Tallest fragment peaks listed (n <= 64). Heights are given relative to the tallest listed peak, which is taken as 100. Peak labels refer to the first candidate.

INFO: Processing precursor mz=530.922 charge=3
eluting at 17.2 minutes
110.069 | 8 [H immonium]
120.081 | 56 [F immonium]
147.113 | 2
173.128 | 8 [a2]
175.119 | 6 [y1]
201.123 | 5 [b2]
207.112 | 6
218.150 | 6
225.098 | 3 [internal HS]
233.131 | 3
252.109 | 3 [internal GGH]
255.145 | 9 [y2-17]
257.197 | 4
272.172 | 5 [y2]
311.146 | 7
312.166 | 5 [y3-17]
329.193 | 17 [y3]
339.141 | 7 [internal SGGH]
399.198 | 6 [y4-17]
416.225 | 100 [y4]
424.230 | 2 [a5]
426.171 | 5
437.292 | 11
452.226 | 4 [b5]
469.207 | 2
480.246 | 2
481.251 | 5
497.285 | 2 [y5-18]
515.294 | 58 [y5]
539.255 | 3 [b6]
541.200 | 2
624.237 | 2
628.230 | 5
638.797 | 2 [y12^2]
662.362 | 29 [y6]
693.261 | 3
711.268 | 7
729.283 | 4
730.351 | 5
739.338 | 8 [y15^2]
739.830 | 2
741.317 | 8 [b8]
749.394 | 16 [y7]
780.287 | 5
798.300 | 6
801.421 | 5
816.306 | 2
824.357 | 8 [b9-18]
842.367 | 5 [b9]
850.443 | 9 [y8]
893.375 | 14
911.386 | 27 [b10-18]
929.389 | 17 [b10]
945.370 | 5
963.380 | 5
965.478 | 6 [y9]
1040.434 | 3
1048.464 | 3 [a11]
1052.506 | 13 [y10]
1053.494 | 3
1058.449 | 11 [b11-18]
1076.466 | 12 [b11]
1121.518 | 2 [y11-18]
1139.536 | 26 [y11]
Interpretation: ISGGHSSDTSFVSGPR
Assignment confidence: confident
Runners-up: n/a
Chemical formula: C66H103N21O25
Calculated mass: 1589.7434 Da
Explained intensity: 79%
Protein's organism: Sordaria macrospora
Neutral mass: 1589.744 Da

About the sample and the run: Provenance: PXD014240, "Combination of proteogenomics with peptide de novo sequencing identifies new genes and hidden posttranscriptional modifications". Organism(s): Sordaria macrospora. The sample: strain: R19027 (wild type); genotype: wild type; genome: PRJNA391581; material: mycelium; time: 7 days; medium: BMM liquid medium; method: trypsin digestion, pH 8. Proteins were subjected to digestion with trypsin.